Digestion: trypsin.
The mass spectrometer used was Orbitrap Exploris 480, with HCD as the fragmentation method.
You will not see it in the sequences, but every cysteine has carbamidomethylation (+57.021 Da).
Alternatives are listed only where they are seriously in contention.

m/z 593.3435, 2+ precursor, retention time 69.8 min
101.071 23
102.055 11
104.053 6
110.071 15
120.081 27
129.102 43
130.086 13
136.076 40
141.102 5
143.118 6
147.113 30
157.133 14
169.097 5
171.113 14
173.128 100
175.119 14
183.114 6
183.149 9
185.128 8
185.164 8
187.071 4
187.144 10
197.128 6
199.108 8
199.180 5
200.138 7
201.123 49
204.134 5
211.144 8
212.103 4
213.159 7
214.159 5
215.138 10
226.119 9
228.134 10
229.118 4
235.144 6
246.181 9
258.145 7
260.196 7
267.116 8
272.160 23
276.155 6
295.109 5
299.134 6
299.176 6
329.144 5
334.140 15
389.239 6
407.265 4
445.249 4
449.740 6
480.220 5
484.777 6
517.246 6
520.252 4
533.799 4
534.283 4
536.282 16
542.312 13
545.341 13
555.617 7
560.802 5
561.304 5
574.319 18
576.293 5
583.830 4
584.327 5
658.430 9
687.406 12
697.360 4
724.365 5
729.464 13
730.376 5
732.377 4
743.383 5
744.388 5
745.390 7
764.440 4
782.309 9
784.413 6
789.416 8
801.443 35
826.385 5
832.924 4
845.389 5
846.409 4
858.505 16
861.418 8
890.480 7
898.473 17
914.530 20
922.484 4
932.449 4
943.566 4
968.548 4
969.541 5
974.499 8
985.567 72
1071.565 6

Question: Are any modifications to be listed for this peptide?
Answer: No modification to report.

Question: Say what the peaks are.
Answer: 147.113 -> y1 +K; 276.155 -> y2 +E; 389.239 -> y3 +L; 574.319 -> y5 +GQ; 687.406 -> y6 +L; 801.443 -> y7 +N; 914.530 -> y8 +L; 985.567 -> y9 +A; 201.123 -> b2 +TV; 272.160 -> b3 +A; 129.102 -> y1-H2O; 130.086 -> y1-NH3; 258.145 -> y2-H2O; 784.413 -> y7-NH3; 968.548 -> y9-NH3; 484.777 -> y9-NH3 2+; 183.114 -> b2-H2O; 173.128 -> a2; 101.071 -> Q immonium; 102.055 -> E immonium

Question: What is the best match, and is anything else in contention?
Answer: TVALNLGQLEK, probability 99%

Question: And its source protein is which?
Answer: Glutamine--fructose-6-phosphate aminotransferase [isomerizing] (glmS, A0A6N2UIN5, Bacteroides intestinalis), residues 257 to 267.

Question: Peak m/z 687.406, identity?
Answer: What appears at m/z 687.406 is y6, namely the last 6 residues (LGQLEK), charge 1+.

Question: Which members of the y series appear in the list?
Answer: y1, y2, y3, y5, y6, y7, y8 and y9.

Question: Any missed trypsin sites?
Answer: None were missed.